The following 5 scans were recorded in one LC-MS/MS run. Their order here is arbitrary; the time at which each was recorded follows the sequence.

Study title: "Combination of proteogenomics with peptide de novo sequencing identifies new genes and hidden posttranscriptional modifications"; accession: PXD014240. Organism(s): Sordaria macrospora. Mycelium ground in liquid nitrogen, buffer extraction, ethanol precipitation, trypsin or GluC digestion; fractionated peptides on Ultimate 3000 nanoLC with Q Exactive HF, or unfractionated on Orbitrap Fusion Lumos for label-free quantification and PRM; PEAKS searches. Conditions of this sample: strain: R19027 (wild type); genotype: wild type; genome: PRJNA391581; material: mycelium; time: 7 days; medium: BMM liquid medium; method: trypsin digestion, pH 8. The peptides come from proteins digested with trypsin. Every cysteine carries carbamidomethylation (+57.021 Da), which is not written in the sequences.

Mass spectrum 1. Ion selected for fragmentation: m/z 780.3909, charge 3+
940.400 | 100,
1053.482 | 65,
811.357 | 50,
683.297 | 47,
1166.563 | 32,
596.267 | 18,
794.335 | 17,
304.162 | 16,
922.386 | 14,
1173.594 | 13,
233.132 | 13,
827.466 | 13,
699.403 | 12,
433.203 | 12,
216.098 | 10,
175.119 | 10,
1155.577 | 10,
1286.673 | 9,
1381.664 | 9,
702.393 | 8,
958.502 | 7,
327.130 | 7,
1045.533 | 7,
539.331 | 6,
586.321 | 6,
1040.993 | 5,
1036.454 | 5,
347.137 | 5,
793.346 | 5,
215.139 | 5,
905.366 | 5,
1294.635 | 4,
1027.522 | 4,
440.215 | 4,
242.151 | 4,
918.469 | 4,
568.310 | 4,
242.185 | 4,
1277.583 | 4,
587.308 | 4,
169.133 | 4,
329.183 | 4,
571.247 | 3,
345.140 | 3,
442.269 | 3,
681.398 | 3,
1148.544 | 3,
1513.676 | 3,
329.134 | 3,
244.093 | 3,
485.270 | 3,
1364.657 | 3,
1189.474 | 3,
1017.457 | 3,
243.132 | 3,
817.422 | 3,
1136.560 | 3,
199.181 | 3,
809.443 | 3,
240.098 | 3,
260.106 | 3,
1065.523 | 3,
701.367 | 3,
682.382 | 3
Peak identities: {"y1": 175.119, "int TI": 215.139, "int SQ": 216.098, "int IQ": 242.151, "b2": 242.185, "int LE": 243.132, "int NE": 244.093, "int QM": 260.106, "y2": 304.162, "int NET-H2O": 327.130, "int SQL": 329.183, "int NET": 345.140, "int QMS": 347.137, "y3": 433.203, "int SQLL": 442.269, "b4": 485.270, "b5-H2O": 568.310, "b5": 586.321, "b10++": 587.308, "y4": 596.267, "b6-H2O": 681.398, "b6-NH3": 682.382, "y5": 683.297, "b6": 699.403, "y6-H2O": 793.346, "y6-NH3": 794.335, "b7-H2O": 809.443, "y6": 811.357, "b7": 827.466, "y7-H2O": 922.386, "y7": 940.400, "b8": 958.502, "b9-H2O": 1027.522, "y8-NH3": 1036.454, "b9": 1045.533, "y8": 1053.482, "y9-H2O": 1148.544, "b10-H2O": 1155.577, "y9": 1166.563, "b10": 1173.594, "y10-NH3": 1277.583, "b11": 1286.673, "y10": 1294.635, "y11": 1381.664}
Leading candidate: LKNETIQMSQLLEQSYEER (99%)
Likely interfering peptide: M[Oxidation]IPSKPM[Oxidation]CVEAFTDYPPLGR (3+), giving y5 539.331, y6 702.393, y7 817.422, y8 918.469
tR = 58.3 min

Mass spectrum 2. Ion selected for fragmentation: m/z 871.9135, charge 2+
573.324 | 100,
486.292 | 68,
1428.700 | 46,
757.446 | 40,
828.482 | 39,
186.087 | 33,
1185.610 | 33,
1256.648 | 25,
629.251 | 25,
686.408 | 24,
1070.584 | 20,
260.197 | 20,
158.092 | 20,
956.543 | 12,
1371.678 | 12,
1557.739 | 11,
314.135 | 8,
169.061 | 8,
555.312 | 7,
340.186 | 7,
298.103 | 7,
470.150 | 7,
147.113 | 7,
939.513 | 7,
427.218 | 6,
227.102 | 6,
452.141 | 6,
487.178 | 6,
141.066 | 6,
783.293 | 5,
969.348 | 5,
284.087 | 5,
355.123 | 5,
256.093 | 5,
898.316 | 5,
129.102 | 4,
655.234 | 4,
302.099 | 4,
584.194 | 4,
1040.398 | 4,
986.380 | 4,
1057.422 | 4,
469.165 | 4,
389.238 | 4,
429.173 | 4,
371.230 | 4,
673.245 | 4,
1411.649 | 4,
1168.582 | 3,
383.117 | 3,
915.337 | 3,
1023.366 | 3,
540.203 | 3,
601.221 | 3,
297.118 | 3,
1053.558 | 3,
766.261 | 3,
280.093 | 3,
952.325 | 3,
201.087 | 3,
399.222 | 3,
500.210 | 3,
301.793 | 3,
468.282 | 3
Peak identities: {"y1-H2O": 129.102, "y1": 147.113, "a2": 158.092, "b2-NH3": 169.061, "b2": 186.087, "int AE": 201.087, "int PE": 227.102, "y2": 260.197, "int EGD-H2O": 284.087, "b3-H2O": 297.118, "b3-NH3": 298.103, "int EGD": 302.099, "int SPE": 314.135, "int PEL": 340.186, "b4-NH3": 355.123, "y3-H2O": 371.230, "y3": 389.238, "int ISPE": 427.218, "int ADNQ": 429.173, "y4-H2O": 468.282, "b5-H2O": 469.165, "b5-NH3": 470.150, "y4": 486.292, "b5": 487.178, "b6-H2O": 540.203, "y5-H2O": 555.312, "y5": 573.324, "b7-H2O": 655.234, "b7": 673.245, "y6": 686.408, "y7": 757.446, "y8": 828.482, "b9-NH3": 898.316, "b9": 915.337, "y9-NH3": 939.513, "y9": 956.543, "b10-NH3": 969.348, "b10": 986.380, "b11-NH3": 1040.398, "y10-NH3": 1053.558, "b11": 1057.422, "y10": 1070.584, "y11-NH3": 1168.582, "y11": 1185.610, "y12": 1256.648, "y13": 1371.678, "y14": 1428.700, "y15": 1557.739}
Leading candidate: NAEGDADNQAAISPELK (99%)
tR = 33.5 min

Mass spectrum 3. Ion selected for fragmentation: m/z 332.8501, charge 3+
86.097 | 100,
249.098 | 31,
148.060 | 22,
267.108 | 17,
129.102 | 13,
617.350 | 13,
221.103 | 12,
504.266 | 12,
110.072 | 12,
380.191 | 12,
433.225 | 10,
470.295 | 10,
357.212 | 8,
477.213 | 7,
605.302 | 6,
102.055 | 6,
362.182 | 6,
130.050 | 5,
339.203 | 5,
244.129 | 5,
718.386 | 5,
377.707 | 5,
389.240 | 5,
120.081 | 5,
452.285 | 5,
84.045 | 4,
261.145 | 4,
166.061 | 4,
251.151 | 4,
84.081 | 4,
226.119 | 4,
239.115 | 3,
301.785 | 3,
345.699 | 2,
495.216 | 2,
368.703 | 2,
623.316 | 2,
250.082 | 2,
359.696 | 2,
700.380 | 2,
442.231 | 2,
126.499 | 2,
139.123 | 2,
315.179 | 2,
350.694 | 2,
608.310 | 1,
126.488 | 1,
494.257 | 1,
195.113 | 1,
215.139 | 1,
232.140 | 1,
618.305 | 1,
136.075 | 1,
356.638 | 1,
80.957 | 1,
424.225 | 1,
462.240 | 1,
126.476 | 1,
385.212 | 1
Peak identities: {"Imm-E-H2O": 84.045, "Imm-K-NH3": 84.081, "Imm-L/I": 86.097, "Imm-E": 102.055, "Imm-H": 110.072, "y1-H2O": 130.050, "y1": 148.060, "a2": 215.139, "int EH-CO": 239.115, "int DK": 244.129, "int EH-H2O": 249.098, "int HL": 251.151, "y2": 261.145, "int EH": 267.108, "int LDK": 357.212, "b6-H2O++": 359.696, "b3-H2O": 362.182, "b6++": 368.703, "y6++": 377.707, "b3": 380.191, "y3": 389.240, "y7-H2O++": 433.225, "y7++": 442.231, "int LDKL": 470.295, "int EHLD": 495.216, "y4": 504.266, "y5": 617.350, "b6-H2O": 718.386}
Leading candidate: LEHLDKLE (99%)
tR = 18.5 min

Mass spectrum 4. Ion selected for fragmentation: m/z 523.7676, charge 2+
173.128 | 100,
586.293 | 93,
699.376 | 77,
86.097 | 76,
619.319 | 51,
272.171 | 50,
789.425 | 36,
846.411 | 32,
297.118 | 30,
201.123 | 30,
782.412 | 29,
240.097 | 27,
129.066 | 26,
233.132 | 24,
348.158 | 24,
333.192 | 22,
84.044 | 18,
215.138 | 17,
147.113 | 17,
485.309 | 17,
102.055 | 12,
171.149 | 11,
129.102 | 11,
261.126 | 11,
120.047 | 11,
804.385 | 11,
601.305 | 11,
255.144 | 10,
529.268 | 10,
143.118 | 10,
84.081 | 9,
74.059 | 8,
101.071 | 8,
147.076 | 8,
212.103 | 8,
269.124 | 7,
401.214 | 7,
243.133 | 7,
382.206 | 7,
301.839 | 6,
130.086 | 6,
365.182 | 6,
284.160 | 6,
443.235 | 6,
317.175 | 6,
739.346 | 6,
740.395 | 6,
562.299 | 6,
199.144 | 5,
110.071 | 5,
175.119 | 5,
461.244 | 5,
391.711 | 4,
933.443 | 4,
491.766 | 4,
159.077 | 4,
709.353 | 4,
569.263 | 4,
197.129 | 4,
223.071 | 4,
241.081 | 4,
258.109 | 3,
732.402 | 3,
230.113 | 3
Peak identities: {"Imm-T": 74.059, "Imm-E-H2O": 84.044, "Imm-K-NH3": 84.081, "Imm-L/I": 86.097, "Imm-Q": 101.071, "a1": 102.055, "y1-H2O": 129.102, "y1-NH3": 130.086, "y1": 147.113, "a2": 230.113, "b2-H2O": 240.097, "b2-NH3": 241.081, "b2": 258.109, "b3-H2O": 297.118, "y2": 333.192, "y4": 562.299, "y5-H2O": 601.305, "y5": 619.319, "y6": 732.402, "y7": 789.425}
Leading candidate: EQGLGTQWK (99%)
tR = 23.9 min

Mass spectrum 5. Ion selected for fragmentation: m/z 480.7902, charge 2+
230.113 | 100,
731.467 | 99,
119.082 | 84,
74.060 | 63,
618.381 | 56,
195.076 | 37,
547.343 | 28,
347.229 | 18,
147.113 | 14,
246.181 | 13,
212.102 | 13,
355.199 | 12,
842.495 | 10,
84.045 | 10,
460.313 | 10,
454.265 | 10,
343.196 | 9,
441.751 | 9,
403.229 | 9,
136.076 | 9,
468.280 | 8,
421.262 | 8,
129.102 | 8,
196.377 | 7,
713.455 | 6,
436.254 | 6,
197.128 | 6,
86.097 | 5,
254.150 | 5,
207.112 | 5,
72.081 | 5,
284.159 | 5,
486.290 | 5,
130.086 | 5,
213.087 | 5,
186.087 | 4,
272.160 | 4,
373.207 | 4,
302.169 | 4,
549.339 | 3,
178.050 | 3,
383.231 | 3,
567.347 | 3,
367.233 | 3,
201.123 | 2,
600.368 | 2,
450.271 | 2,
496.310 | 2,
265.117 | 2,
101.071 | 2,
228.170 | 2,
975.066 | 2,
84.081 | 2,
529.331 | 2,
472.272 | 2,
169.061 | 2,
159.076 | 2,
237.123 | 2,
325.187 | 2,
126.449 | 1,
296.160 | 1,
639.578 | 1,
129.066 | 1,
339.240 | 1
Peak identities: {"Imm-V": 72.081, "a1": 74.060, "Imm-Q-NH3": 84.045, "Imm-K-NH3": 84.081, "Imm-L/I": 86.097, "Imm-Q": 101.071, "y1-H2O": 129.102, "y1-NH3": 130.086, "y1": 147.113, "int AS": 159.076, "int SL": 201.123, "b2-H2O": 212.102, "b2-NH3": 213.087, "y2-H2O": 228.170, "b2": 230.113, "y2": 246.181, "int LAS-H2O": 254.150, "int LAS": 272.160, "int SLT-H2O": 284.159, "int SLT": 302.169, "b3-H2O": 325.187, "b3": 343.196, "y3": 347.229, "int ASLT": 373.207, "y8-H2O++": 421.262, "y4": 460.313, "precursor-NH3++": 472.272, "y5-H2O": 529.331, "y5": 547.343, "y6-H2O": 600.368, "y6": 618.381, "y7-H2O": 713.455, "y7": 731.467, "y8-NH3": 842.495}
Leading candidate: TQLASLTVK (99%)
tR = 30.7 min